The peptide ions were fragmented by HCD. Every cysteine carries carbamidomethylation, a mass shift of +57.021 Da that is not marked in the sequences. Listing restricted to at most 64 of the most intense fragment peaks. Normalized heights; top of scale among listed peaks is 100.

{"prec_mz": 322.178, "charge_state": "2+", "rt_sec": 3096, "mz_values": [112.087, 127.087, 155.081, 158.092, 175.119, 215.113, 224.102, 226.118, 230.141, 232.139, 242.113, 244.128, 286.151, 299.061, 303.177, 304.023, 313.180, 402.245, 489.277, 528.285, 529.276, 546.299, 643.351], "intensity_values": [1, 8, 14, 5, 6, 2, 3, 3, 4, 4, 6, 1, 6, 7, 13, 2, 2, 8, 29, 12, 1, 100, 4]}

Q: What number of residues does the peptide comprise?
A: It contains 7 residues.

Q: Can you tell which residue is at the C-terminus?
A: It is arginine (R).

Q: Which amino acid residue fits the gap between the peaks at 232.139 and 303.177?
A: The gap equals 71.038 and corresponds to alanine (A), which has a residue mass of 71.037.

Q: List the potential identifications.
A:
1. PGSVAGR 0.99

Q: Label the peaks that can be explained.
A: 112.09 immonium R-NH3 | 127.09 a2 | 155.08 b2 | 158.09 y1-NH3 | 175.12 y1 | 215.11 y2-NH3 | 224.10 b3-H2O | 226.12 internal GSV-H2O | 232.14 y2 | 242.11 b3 | 244.13 internal GSV | 286.15 y3-NH3 | 303.18 y3 | 402.25 y4 | 489.28 y5 | 528.29 y6-H2O | 529.28 y6-NH3 | 546.30 y6 | 643.35 p

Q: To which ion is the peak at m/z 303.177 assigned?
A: The ion y3 accounts for m/z 303.177: the last 3 residues (AGR), charge 1+.